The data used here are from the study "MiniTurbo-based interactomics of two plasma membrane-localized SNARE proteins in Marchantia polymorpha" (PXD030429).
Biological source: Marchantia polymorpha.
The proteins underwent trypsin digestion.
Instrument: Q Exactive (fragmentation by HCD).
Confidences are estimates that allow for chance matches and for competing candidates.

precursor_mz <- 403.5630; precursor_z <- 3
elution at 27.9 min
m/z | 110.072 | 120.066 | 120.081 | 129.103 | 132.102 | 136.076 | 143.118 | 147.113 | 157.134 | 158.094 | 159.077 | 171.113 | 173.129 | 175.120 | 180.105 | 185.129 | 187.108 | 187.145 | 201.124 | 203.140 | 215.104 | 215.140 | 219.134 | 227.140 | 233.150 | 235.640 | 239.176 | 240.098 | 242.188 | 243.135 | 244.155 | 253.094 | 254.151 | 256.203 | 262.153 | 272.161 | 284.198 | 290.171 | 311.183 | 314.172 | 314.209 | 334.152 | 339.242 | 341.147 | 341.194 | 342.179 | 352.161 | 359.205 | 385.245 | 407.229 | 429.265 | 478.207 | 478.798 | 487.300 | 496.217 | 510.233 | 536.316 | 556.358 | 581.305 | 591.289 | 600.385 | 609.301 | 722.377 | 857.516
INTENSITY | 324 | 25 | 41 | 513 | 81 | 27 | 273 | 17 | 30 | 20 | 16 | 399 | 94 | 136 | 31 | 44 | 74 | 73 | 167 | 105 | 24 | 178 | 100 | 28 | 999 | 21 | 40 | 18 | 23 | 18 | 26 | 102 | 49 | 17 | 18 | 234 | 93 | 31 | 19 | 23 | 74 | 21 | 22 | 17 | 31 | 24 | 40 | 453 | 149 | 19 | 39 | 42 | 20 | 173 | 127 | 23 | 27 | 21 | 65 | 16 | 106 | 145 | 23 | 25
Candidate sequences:
1. HDVSGIIKPSR (high)
PTMs: none
Formula: C52H89N17O16
Mass error: -0.1 ppm
Share of listed intensity explained: 35%
Backbone bonds with an ion: 9 of 10
From protein: ABC transporter domain-containing protein (AXG93_673s1320, A0A176WKS9)
Protein positions: 196-206
Taxon: Marchantia polymorpha
Neutral mass: 1207.667 Da
Peptide ends: one end was not made by the enzyme
Annotated peaks: 110.07: immonium H, 158.09: y1-NH3, 175.12: y1, 180.11: y3^2+, 235.64: y4-NH3^2+, 244.16: y4^2+, 253.09: b2, 262.15: y2, 284.20: int GII, 334.15: b3-H2O, 339.24: int IKP, 341.19: y3-H2O, 342.18: y3-NH3, 352.16: b3, 359.21: y3, 429.27: y8^2+, 478.21: b5-H2O, 478.80: y9^2+, 487.30: y4, 496.22: b5, 536.32: y10^2+, 581.31: a6, 591.29: b6-H2O, 600.39: y5, 609.30: b6, 722.38: b7, 857.52: y8